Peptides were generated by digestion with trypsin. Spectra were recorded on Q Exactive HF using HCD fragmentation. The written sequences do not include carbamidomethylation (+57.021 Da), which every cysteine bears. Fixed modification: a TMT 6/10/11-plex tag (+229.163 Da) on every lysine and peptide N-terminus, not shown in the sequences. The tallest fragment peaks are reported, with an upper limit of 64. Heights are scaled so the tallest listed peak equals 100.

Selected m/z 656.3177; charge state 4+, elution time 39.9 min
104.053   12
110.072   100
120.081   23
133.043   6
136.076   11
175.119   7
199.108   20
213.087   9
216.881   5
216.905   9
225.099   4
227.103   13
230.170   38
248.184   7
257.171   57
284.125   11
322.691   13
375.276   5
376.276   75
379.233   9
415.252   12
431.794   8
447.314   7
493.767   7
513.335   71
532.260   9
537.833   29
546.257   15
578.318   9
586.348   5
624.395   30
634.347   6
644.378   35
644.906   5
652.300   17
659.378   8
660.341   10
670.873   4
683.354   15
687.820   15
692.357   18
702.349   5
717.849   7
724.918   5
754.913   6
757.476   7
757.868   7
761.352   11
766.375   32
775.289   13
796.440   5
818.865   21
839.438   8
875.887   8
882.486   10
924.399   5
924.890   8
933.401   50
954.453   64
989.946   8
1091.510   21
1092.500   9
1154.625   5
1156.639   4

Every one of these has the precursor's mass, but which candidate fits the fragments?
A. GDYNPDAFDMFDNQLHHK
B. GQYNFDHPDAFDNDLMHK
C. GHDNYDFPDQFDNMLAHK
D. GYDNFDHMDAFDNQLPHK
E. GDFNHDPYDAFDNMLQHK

Answer: B
Count of matched b and y ions: 4 for A, 23 for B, 3 for C, 3 for D and 3 for E.

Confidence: 99%
Labelled peaks:
mz,ion
104.05,immonium M
110.07,immonium H
120.08,immonium F
136.08,immonium Y
213.09,int(PD)
230.17,whole tag
257.17,y2++
284.13,int(PDA)
322.69,y3++
376.28,y1
379.23,y4++
415.25,b2
493.77,y6++
513.34,y2
546.26,b7++
578.32,b3
644.38,y3
652.30,b9++
660.34,y9++
687.82,b10++
692.36,b4
717.85,y10++
757.87,y11-NH3++
761.35,b11++
766.38,y11++
818.87,b12++
875.89,b13++
924.40,b14-H2O++
924.89,b14-NH3++
933.40,b14++
954.45,b6
989.95,b15++
1091.51,b7